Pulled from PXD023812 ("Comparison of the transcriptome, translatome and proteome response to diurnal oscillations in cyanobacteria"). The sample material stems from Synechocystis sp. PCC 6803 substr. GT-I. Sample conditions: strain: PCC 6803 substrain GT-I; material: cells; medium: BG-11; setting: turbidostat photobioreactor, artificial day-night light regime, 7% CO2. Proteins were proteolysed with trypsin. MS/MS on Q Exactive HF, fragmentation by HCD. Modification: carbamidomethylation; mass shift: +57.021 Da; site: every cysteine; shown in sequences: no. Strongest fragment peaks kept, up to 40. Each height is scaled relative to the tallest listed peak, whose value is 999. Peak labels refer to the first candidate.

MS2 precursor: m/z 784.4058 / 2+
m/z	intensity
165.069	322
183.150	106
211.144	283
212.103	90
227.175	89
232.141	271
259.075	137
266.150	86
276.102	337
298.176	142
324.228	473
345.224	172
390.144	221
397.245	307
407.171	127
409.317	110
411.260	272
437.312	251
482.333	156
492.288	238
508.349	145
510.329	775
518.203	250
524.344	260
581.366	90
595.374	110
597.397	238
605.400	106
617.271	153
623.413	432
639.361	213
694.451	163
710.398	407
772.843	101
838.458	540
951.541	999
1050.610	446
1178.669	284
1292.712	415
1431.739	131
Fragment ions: {"b2-CH4SO": 212.103, "y2": 232.141, "b2-NH3": 259.075, "b2": 276.102, "y3": 345.224, "b3": 390.144, "y4": 492.288, "b4": 518.203, "b5": 617.271, "y5": 639.361, "y6": 710.398, "y7": 838.458, "y8": 951.541, "y9": 1050.610, "y10": 1178.669, "y11": 1292.712}
Sequence: M[+15.9949]QNQVLQAFFLGR 0.99
Modified residues: oxidation on M1 | Elemental formula: C70H110N20O19S | Calculated monoisotopic mass: 1566.7977 Da | Precursor mass error: -0.4 ppm | Matched intensity: 50% | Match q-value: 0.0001 | From protein: Thylakoid protein sll1769 (sll1769, P73628) | Taxon: Synechocystis sp. | Measured neutral mass: 1566.797 Da